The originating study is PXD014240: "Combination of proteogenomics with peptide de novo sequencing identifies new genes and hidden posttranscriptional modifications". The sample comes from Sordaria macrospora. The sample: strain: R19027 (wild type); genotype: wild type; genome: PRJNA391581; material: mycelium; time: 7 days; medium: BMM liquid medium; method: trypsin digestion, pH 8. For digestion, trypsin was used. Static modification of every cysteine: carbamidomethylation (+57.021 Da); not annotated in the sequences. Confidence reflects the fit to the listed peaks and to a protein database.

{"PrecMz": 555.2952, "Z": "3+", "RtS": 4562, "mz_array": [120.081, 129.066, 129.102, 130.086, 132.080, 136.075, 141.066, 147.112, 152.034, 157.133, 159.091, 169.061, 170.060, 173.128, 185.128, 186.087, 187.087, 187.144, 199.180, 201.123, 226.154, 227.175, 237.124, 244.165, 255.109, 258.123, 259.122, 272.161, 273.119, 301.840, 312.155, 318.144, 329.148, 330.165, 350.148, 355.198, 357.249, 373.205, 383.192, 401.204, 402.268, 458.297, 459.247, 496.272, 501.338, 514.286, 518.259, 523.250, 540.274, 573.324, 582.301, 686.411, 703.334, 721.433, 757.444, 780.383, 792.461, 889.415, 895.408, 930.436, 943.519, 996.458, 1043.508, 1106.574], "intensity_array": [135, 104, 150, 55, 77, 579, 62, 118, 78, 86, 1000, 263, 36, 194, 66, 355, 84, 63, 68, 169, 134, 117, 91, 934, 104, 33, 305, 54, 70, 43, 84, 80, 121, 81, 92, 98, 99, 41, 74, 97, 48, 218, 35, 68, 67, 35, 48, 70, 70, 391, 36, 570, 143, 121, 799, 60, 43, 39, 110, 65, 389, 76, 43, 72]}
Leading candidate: GQSLATYWALDTLPK
Conf.: 99%
Monoisotopic mass: 1662.8617 Da | Precursor error: +1.2 ppm | Explained intensity: 74% | Bond coverage: 10 of 14 | Protein match: DUF7779 domain-containing protein (SMACR_12808, A0A8S8ZJ90) | Location: 634-648 | Species: Sordaria macrospora | Measured neutral mass: 1662.864 Da | Residues the ladder does not order: G1-Q2, L4-Y7
Ion assignments: {"129.102": "y_1-H2O", "130.086": "y_1-NH3", "136.075": "Imm-Y", "147.112": "y_1", "157.133": "internal-LA-CO", "159.091": "Imm-W", "169.061": "b_2-NH3", "173.128": "internal-SL-CO", "185.128": "internal-LA", "186.087": "b_2", "201.123": "internal-SL", "226.154": "y_2-H2O", "244.165": "y_2", "255.109": "b_3-H2O", "258.123": "internal-WA", "272.161": "internal-SLA", "273.119": "b_3", "312.155": "internal-LDT-H2O", "330.165": "internal-LDT", "350.148": "internal-YW", "357.249": "y_3", "373.205": "internal-SLAT", "401.204": "internal-ALDT", "458.297": "y_4", "540.274": "b_6-H2O", "573.324": "y_5", "686.411": "y_6", "703.334": "b_7-H2O", "757.444": "y_7", "889.415": "b_8-H2O", "943.519": "y_8"}